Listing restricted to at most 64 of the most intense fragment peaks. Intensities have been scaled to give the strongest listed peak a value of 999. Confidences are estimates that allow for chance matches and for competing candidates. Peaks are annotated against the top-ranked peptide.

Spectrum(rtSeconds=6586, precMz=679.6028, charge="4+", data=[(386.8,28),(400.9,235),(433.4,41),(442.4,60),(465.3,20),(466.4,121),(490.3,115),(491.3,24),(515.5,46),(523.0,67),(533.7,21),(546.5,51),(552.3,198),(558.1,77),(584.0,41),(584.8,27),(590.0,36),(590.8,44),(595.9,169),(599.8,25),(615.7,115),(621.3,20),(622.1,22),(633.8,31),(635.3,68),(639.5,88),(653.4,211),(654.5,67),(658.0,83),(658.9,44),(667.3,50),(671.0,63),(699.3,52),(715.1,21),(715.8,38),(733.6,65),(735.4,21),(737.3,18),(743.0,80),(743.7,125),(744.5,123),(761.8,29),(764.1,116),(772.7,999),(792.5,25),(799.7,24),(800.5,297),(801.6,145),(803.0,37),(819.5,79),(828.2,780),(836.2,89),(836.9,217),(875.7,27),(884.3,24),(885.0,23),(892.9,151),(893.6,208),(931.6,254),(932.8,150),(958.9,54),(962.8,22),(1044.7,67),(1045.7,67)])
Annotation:
  433.4 y2 +GK[TMT6plex]
  490.3 y3 +G
  621.3 y4 +M
  792.5 y6 +NG
  658.0 y10++
  743.7 y12++ +GD
  772.7 y13++ +G
  892.9 y15++ +IQ
  595.9 y15+++
  639.5 y16+++ +M
  442.4 b2 +[TMT6plex]-VI
  653.4 b4 +PN
  800.5 b5 +F
  400.9 b5++
  931.6 b6 +M
  1044.7 b7 +I
  743.0 b18+++
  491.3 y3 13C
  654.5 b4 13C
  801.6 b5 13C
Best match: [TMT6plex]-VIPNFMIQGGDFTHHNGMGGK[TMT6plex]
Reliability: 99%
Modified residues: a TMT 6/10/11-plex tag on the N-terminus and a TMT 6/10/11-plex tag on K21 | Precursor error: -0.2 ppm | Explained intensity: 48% | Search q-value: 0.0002 | Source protein: Peptidyl-prolyl cis-trans isomerase (PAPYR_2271, A0ABQ8US09) | Position in protein: 101-121 | Protein's organism: Paratrimastix pyriformis | Precursor neutral mass: 2714.382 Da | Residues whose order the peaks leave open: V1-I2, P3-N4, G10-D11, F12-H15, N16-G17, G20-K21

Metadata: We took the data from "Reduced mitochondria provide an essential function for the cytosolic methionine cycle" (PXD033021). Species of origin: Paratrimastix pyriformis. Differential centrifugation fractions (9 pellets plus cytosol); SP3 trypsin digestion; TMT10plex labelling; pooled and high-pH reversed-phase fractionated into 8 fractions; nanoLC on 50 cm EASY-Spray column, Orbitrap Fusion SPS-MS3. Sample conditions: material: cells; tmt channels: differential centrifugation subcellular fractions (LOPIT). The sample was digested using trypsin. Spectra were acquired by CID fragmentation; the instrument was Orbitrap Fusion. Fragment tolerance: 0.5 m/z.